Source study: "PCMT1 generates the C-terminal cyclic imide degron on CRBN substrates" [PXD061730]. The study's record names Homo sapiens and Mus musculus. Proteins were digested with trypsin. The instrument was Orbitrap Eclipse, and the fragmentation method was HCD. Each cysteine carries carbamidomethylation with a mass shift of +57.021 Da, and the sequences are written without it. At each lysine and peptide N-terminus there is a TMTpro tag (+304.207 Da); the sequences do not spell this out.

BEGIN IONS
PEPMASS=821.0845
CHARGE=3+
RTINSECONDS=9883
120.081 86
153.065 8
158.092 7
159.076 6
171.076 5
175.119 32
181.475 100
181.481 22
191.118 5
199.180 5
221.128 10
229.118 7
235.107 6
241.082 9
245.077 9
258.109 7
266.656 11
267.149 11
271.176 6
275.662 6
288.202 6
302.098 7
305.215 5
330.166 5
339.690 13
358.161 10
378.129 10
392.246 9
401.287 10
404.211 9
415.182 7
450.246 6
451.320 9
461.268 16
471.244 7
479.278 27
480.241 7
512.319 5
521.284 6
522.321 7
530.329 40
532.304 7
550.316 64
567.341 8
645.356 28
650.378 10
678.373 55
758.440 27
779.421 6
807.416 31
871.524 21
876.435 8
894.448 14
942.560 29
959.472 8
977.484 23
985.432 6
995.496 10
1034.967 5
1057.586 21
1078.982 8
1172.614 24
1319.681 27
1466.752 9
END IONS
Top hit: SSAQESTFFDDALIDELLR - 99%
Modified residues: only the fixed ones; Formula: C102[13C]7H170N24[15N]2O38; Precursor mass error: -1.1 ppm; Share of listed intensity explained: 72%; Bond coverage: 18 of 18; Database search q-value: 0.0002; From protein: Synaptojanin-1 (Synj1, Q8CHC4); Location: 902-920; Observed mass: 2460.232 Da; Order taken from the database: none
Ion assignments:
imm. F	120.081
b3	550.316
b4	678.373
y4	530.329
y1	175.119
b5	807.416
y8	942.560
y5	645.356
y6	758.440
y11	1319.681
b2	479.278
y10	1172.614
b7-H2O	977.484
y9	1057.586
y7	871.524
b2-H2O	461.268
b6	894.448
internal FDD	378.129
b7	995.496
y3	401.287
internal IDE	358.161
a4	650.378
b1	392.246
y12	1466.752
internal DE	245.077
b6-H2O	876.435
b3-H2O	532.304
a3	522.321
internal LIDE	471.244
internal ID	229.118
internal DDA	302.098
internal DDAL	415.182
internal QE	258.109
y1-NH3	158.092
y2	288.202
internal SA	159.076
a5	779.421
y2-NH3	271.176
whole tag	305.215
y4-H2O	512.319